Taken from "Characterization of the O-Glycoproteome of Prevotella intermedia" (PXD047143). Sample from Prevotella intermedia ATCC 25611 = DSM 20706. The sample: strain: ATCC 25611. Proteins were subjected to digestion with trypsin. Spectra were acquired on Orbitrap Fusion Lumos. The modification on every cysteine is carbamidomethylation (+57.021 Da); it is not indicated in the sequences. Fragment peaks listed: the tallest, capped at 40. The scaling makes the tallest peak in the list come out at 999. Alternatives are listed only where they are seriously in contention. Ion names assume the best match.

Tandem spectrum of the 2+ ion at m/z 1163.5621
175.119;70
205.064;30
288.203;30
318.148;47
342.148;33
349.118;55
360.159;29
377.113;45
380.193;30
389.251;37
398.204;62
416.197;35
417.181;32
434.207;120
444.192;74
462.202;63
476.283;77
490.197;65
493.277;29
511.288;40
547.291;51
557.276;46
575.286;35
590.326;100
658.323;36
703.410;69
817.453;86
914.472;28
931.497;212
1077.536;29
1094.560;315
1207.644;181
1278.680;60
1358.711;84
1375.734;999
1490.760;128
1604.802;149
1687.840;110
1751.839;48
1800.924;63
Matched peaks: y1 +R at 175.119, y2 +L at 288.203, y3 +T at 389.251, y4 +S at 476.283, y5 +N at 590.326, y6 +L at 703.410, y7 +N at 817.453, y8 +N at 931.497, y9 +Y at 1094.560, y10 +L at 1207.644, y11 +A at 1278.680, y12 +P at 1375.734, y13 +D at 1490.760, y14 +N at 1604.802, y15 +M(ox) at 1751.839, b4 at 349.118, b5 +L at 462.202, b6 +L at 575.286, y8-NH3 at 914.472, y9-NH3 at 1077.536, y12-NH3 at 1358.711, y15-CH4SO at 1687.840, y16-CH4SO at 1800.924, b5-CH4SO at 398.204, b5-H2O at 444.192, b6-CH4SO at 511.288, b6-H2O at 557.276, b7-CH4SO at 658.323, a5 at 434.207, a6 at 547.291, M(ox)G internal at 205.064, M(ox)GL internal at 318.148, M(ox)ND internal at 377.113, LM(ox)ND internal at 490.197
Sequence: GSM(ox)GLLM(ox)NDPALYNNLNSTLR
Est. probability: 99%
Modified residues: oxidation on M3 and oxidation on M7; Molecular formula: C97H160N28O34S2; Calculated mass: 2325.1093 Da; Precursor mass error: +0.1 ppm; Intensity explained: 95%; Bond coverage: 17 of 20; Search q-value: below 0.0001; Measured neutral mass: 2325.110 Da; Order not shown by the fragments: G1-G4